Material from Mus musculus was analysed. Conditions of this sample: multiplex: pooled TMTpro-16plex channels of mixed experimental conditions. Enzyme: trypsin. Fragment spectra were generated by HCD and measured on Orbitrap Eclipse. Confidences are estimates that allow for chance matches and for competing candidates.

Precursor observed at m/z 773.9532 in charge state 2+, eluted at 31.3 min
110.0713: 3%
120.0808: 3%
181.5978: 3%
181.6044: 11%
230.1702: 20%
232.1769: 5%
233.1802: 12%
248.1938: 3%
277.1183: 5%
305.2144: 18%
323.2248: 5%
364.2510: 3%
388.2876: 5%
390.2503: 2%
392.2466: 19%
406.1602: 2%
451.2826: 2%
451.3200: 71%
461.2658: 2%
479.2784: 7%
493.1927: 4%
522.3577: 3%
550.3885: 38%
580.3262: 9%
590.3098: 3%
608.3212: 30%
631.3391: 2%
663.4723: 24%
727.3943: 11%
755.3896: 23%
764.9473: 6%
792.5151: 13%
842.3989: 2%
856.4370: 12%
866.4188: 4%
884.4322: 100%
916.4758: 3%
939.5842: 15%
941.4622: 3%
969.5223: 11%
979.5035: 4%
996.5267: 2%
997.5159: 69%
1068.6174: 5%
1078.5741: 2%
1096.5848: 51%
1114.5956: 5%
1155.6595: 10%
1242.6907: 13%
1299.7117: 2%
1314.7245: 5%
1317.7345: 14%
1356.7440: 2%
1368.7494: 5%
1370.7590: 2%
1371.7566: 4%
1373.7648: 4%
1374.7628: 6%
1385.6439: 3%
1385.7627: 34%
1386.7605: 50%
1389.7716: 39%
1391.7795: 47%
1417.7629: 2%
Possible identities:
1) [+304.2071]-SSEFEIVK[+304.2071] (0.99)
Mods: a TMTpro tag on the N-terminus and a TMTpro tag on K8
Chemical formula: C58[13C]14H117N11[15N]4O21
Monoisotopic mass: 1545.8900 Da
Precursor error: +1.2 ppm
Bonds covered: 7 of 7
Organism: Mus musculus
Measured neutral mass: 1545.892 Da
Peptide ends: one end was not made by the enzyme
Identified fragments:
* 884.4322 = b(5)
* 451.3200 = y(1)
* 997.5159 = b(6)
* 1096.5848 = b(7)
* 550.3885 = y(2)
* 608.3212 = b(3)
* 663.4723 = y(3)
* 755.3896 = b(4)
* 392.2466 = b(1)
* 305.2144 = whole tag
* 939.5842 = y(5)
* 792.5151 = y(4)
* 856.4370 = a(5)
* 969.5223 = a(6)
* 727.3943 = a(4)
* 1155.6595 = y(7)
* 580.3262 = a(3)
* 479.2784 = b(2)
* 764.9473 = prec-H2O++
* 1068.6174 = y(6)
* 277.1183 = int(EF)
* 493.1927 = int(SEFE)
* 979.5035 = b(6)-H2O
* 866.4188 = b(5)-H2O
* 364.2510 = a(1)
* 120.0808 = F immonium
* 590.3098 = b(3)-H2O
* 451.2826 = a(2)
* 461.2658 = b(2)-H2O
* 406.1602 = int(EFE)
* 1078.5741 = b(7)-H2O